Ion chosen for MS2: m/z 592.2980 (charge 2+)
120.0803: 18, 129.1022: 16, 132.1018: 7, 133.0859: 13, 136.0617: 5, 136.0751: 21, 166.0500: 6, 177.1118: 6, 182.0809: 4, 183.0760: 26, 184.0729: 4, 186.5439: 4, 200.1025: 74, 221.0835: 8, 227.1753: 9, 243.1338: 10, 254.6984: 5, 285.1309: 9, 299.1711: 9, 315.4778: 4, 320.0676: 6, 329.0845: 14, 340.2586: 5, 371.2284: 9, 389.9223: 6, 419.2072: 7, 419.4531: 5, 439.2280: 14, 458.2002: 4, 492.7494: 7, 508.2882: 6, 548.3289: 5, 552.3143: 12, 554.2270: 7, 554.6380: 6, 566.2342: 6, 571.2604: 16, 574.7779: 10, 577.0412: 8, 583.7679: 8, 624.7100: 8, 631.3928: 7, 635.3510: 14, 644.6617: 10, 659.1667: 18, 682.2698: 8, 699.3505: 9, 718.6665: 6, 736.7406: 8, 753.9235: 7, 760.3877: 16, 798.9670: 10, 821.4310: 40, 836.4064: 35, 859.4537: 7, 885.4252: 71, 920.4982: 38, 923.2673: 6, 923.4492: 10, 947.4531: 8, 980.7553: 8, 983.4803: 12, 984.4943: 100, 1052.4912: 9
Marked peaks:
| m/z | ion |
|---|---|
| 984.4943 | y7 |
| 200.1025 | b2 |
| 885.4252 | y6 |
| 821.4310 | y6-CH4SO |
| 920.4982 | y7-CH4SO |
| 183.0760 | b2-NH3 |
| 136.0751 | imm(Y) |
| 635.3510 | y5-CH4SO |
| 439.2280 | y3 |
| 552.3143 | y4 |
| 299.1711 | b3 |
| 699.3505 | y5 |
| 492.7494 | y7++ |
| 182.0809 | y1 |
Top hit: AQVWM[+15.9949]ITRY, 99%
Mods: oxidation on M5
Formula: C54H82N14O14S
Calculated monoisotopic mass: 1182.5856 Da
Explained intensity: 50%
Backbone bonds with an ion: 6 of 8
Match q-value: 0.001
Protein: BOS complex subunit TMEM147 (TMEM147, Q9BVK8)
Location: 151-159
Taxon: Homo sapiens
Measured neutral mass: 1182.581 Da
Residues whose order the peaks leave open: A1-Q2, T7-R8
Probably co-isolated: KELPEYYEL/2 at m/z 592.30, with y1 132.1018, b3 371.2284, b6 760.3877, b7 923.4492, b8 1052.4912

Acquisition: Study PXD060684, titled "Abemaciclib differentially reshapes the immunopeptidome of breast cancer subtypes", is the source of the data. The sample originates from Homo sapiens. Sample conditions: strain: CAMA-1; material: cell line; health: breast adenocarcinoma (HR+); treatment: abemaciclib. Sample preparation did not include digestion with a protease. These spectra were measured on LTQ FT.